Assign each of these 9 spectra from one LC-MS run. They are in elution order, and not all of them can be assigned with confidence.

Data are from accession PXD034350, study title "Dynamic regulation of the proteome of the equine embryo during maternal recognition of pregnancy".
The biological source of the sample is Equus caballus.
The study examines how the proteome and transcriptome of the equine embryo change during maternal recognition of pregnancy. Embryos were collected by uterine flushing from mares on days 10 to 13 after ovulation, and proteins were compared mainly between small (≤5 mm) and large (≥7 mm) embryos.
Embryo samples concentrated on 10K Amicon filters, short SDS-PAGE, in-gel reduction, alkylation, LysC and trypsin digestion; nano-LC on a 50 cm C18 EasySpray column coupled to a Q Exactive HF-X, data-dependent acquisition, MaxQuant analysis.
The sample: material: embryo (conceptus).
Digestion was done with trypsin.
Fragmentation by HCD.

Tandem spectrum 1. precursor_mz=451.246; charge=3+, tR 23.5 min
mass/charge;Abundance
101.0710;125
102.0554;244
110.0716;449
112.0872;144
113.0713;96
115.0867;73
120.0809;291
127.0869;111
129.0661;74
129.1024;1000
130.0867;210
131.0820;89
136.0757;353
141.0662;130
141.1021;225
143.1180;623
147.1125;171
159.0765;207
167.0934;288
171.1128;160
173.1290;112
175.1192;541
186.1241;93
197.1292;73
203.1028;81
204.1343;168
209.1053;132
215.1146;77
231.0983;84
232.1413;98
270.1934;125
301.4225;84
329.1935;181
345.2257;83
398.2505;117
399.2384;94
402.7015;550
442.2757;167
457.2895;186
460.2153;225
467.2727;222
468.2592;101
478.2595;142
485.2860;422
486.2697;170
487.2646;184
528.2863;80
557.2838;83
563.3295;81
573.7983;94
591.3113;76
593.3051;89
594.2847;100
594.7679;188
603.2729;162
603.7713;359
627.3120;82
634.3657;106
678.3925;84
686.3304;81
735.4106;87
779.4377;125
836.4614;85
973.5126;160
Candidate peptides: no confident match

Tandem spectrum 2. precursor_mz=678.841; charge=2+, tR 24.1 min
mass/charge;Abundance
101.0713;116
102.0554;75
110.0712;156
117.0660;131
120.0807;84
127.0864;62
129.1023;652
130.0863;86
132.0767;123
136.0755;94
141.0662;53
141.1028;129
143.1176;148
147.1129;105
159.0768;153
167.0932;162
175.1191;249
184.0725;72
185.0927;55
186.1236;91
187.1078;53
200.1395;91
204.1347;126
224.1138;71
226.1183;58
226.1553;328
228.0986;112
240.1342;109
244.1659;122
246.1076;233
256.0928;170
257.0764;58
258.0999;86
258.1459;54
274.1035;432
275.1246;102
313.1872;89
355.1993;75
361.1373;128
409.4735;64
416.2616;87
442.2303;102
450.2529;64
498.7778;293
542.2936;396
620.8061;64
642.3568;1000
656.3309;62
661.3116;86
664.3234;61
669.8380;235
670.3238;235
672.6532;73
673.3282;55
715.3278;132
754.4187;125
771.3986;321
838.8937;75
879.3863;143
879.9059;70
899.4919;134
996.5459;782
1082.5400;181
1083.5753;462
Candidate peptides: {"SE(cam)SPKEPEQLR": 0.55, "(cam)-SESPKEPEQLR": 0.20}
The doubt is over which residue is modified.
Annotated peaks, taking the likeliest candidate: 101.0713 (imm(Q)), 102.0554 (imm(E)), 175.1191 (y1), 185.0927 (internal SP), 226.1553 (internal PK), 240.1342 (internal KE-H2O), 246.1076 (a2), 256.0928 (b2-H2O), 258.1459 (internal KE), 274.1035 (b2), 313.1872 (internal SPK), 355.1993 (internal PKE), 361.1373 (b3), 416.2616 (y3), 442.2303 (internal SPKE), 450.2529 (y7++), 498.7778 (y8++), 542.2936 (y9++), 642.3568 (y5), 669.8380 (p-H2O++), 670.3238 (p-NH3++), 715.3278 (b6), 771.3986 (y6), 899.4919 (y7), 996.5459 (y8), 1083.5753 (y9)

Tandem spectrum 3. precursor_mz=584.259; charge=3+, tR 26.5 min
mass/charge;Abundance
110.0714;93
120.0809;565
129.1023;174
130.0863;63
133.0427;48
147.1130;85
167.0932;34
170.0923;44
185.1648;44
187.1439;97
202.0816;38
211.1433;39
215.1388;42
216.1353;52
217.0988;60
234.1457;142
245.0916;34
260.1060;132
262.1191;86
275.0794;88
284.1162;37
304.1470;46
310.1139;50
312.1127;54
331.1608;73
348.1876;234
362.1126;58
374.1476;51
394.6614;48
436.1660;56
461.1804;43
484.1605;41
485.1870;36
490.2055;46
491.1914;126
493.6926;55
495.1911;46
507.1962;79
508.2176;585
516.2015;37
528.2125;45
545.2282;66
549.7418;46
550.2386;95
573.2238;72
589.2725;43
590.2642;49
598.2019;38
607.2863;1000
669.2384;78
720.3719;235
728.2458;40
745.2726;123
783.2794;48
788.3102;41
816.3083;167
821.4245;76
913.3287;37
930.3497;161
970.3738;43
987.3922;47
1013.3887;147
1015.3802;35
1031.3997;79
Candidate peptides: no confident match

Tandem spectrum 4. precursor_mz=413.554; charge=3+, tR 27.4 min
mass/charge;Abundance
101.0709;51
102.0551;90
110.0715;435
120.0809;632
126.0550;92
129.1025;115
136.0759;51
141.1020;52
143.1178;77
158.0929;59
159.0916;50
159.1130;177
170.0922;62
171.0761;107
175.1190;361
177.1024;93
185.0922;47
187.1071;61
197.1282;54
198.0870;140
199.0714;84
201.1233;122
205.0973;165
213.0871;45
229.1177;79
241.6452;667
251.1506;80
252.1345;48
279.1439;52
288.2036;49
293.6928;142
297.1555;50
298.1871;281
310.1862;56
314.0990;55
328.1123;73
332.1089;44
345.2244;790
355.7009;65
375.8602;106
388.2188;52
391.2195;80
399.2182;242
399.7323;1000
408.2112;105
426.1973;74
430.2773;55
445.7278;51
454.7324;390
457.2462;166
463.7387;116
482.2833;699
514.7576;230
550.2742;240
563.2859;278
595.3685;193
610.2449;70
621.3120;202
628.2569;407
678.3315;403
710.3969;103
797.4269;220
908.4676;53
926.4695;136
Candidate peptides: {"IPDDPDRLAAR": 0.90}
Theoretical neutral mass: 1237.6415 Da
Annotated peaks: 158.0929 (y1-NH3), 175.1190 (y1), 293.6928 (y5++), 328.1123 (internal PDD), 375.8602 (y10+++), 391.2195 (y7-NH3++), 399.7323 (y7++), 430.2773 (y4), 457.2462 (y8++), 514.7576 (y9++), 563.2859 (y10++)

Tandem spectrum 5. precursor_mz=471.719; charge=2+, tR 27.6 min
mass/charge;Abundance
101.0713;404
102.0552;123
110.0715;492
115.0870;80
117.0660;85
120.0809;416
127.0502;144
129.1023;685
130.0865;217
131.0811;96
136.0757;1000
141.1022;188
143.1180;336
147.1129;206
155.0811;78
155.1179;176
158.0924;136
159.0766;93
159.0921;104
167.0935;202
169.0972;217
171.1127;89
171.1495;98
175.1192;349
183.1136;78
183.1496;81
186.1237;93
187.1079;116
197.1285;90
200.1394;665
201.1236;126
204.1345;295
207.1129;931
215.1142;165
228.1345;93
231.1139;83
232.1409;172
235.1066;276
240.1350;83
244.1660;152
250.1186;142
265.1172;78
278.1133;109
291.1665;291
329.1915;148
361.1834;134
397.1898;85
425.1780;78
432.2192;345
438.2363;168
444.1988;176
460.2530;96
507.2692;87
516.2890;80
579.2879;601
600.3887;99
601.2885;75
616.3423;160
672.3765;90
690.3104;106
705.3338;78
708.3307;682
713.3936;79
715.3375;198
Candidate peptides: {"AYEFAE(cam)R": 0.75}
Annotated peaks: 102.0552 (imm(E)), 120.0809 (imm(F)), 136.0757 (imm(Y)), 158.0924 (y1-NH3), 175.1192 (y1), 207.1129 (a2), 235.1066 (b2), 361.1834 (y2), 432.2192 (y3), 579.2879 (y4), 708.3307 (y5)

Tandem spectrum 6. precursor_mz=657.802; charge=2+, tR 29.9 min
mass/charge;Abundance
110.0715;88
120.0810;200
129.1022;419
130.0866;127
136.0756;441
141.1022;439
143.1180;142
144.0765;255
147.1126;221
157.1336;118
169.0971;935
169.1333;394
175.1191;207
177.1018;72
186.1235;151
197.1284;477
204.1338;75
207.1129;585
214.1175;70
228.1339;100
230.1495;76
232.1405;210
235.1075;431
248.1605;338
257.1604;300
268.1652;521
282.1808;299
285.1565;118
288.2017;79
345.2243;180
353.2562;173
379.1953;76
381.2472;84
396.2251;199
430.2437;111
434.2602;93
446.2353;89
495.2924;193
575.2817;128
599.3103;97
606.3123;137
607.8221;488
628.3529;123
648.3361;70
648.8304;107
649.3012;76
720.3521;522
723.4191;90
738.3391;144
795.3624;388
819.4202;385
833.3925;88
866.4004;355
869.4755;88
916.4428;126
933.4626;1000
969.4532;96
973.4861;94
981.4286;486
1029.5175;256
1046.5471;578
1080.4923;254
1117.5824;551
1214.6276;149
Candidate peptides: {"AYVDAGYEVD(cam)R": 0.65, "AYVDAGYE(cam)VDR": 0.05}
The doubt is over which residue is modified.
Annotated peaks, taking the likeliest candidate: 136.0756 (imm(Y)), 175.1191 (y1), 207.1129 (a2), 235.1075 (b2), 446.2353 (y3), 575.2817 (y4), 738.3391 (y5), 795.3624 (y6), 866.4004 (y7), 981.4286 (y8), 1080.4923 (y9)

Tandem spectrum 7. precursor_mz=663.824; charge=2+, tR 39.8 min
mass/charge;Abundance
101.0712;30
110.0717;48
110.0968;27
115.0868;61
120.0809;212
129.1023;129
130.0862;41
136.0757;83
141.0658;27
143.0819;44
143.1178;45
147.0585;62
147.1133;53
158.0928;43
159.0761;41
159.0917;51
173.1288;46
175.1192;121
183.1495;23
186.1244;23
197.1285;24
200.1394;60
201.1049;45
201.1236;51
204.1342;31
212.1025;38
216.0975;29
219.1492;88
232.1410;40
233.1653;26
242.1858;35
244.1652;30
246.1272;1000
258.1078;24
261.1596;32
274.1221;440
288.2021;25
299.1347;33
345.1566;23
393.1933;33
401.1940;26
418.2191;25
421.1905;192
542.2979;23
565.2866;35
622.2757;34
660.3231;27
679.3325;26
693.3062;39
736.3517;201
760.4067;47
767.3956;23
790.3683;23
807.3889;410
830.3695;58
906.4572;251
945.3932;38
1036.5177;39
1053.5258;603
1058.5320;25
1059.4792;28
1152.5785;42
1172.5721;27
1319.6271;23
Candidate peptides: {"(carb)-MVFVAGNFWGR": 0.85}
Theoretical neutral mass: 1325.6339 Da; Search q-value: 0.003
Annotated peaks: 120.0809 (imm(F)), 147.0585 (a1), 158.0928 (y1-NH3), 159.0917 (imm(W)), 175.1192 (y1), 232.1410 (y2), 246.1272 (a2), 274.1221 (b2), 393.1933 (a3), 401.1940 (y3-NH3), 418.2191 (y3), 421.1905 (b3), 565.2866 (y4), 679.3325 (y5), 736.3517 (y6), 790.3683 (y7-NH3), 807.3889 (y7), 906.4572 (y8), 1053.5258 (y9)

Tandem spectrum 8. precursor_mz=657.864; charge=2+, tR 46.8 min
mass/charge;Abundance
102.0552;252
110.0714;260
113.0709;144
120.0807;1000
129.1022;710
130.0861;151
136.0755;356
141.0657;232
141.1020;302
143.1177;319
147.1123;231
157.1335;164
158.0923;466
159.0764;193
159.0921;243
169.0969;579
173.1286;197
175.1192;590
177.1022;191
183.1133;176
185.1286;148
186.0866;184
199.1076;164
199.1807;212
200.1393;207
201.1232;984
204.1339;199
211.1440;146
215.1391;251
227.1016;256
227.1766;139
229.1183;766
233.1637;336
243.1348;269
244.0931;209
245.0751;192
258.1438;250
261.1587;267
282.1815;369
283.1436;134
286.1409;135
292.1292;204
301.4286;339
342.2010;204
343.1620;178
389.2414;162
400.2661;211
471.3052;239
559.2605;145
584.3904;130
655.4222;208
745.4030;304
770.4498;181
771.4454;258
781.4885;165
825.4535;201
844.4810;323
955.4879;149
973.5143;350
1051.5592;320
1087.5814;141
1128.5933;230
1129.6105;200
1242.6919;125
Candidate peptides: {"DLLEVAD(cam)ILEK": 0.70}
Annotated peaks: 102.0552 (imm(E)), 129.1022 (y1-H2O), 130.0861 (y1-NH3), 147.1123 (y1), 201.1232 (a2), 229.1183 (b2), 258.1438 (y2-H2O), 342.2010 (b3), 343.1620 (internal VAD(cam)), 389.2414 (y3), 745.4030 (y6), 844.4810 (y7), 973.5143 (y8)

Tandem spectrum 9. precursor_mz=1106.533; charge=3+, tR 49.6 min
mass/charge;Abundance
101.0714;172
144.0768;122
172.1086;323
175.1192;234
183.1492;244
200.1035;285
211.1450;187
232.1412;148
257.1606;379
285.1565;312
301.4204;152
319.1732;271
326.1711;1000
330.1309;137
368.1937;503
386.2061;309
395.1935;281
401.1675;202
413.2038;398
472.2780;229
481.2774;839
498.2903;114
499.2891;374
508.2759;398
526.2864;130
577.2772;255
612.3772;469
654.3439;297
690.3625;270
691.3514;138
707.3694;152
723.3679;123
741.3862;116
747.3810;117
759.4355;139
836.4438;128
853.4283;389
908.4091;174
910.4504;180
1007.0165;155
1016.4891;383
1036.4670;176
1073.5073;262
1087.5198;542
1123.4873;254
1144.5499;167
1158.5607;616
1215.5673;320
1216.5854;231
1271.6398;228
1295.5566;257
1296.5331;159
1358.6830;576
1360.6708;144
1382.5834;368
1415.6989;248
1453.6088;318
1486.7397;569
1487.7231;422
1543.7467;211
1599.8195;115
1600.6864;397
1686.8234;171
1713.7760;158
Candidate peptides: {"VN(deam)TEFMKAAARGLTLLFASGDSGAGC(cam)WSVSGR": 0.80, "VNTEFMKAAARGLTLLFASGDSGAGC(cam)WSVSGR via the M+1 peak": 0.05}
The extra dalton could be deamidation or an isotope peak.
Annotated peaks, taking the likeliest candidate: 175.1192 (y1), 232.1412 (y2), 319.1732 (y3), 691.3514 (y6), 908.4091 (y8), 1036.4670 (y10), 1123.4873 (y11), 1295.5566 (y13), 1382.5834 (y14), 1453.6088 (y15), 1543.7467 (b30++), 1600.6864 (y16), 1713.7760 (y17)